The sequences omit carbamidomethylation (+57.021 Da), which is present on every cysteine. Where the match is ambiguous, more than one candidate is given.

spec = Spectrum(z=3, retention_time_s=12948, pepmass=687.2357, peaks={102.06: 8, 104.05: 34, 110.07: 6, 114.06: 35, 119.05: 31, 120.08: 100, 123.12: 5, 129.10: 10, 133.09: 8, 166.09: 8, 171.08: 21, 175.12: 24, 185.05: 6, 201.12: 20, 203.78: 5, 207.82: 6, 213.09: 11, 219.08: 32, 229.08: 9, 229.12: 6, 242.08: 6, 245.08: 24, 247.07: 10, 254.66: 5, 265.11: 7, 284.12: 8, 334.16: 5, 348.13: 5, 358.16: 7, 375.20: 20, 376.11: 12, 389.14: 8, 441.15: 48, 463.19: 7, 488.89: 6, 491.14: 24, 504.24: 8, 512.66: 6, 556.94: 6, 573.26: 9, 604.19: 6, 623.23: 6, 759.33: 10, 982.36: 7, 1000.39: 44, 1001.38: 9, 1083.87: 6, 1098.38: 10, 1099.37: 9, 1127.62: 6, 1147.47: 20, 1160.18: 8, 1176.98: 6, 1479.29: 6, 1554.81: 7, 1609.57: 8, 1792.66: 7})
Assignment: [+42.0106]-ADMEDLFGS[+79.9663]DADS[+79.9663]EAER [secure, 99%]
Modifications: acetylation on the N-terminus, phosphorylation on S9 and phosphorylation on S13 | Elemental formula: C76H116N20O41P2S | Theoretical neutral mass: 2058.6803 Da | Precursor error: +2.4 ppm | Matched intensity: 40% | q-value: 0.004
Explained peaks: 102.06 is E immonium, 104.05 is M immonium, 114.06 is b1, 120.08 is F immonium, 175.12 is y1, 229.08 is b2, 375.20 is y3, 376.11 is int DME, 491.14 is int DMED, 504.24 is y4, 573.26 is y5-H3PO4, 604.19 is b5, 623.23 is y11-H3PO4²⁺, 759.33 is y7-H3PO4, 1098.38 is y10-H3PO4

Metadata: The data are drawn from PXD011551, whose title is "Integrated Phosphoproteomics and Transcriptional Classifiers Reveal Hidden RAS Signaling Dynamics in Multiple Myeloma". Source organism: Homo sapiens. Recorded for this sample: health: multiple myeloma; strain: AMO-1; extract: phosphopeptide enrichment (Fe3+-IMAC). Digestion of the proteins employed trypsin. Mass spectrometer: Q Exactive Plus. Fragmentation method: HCD.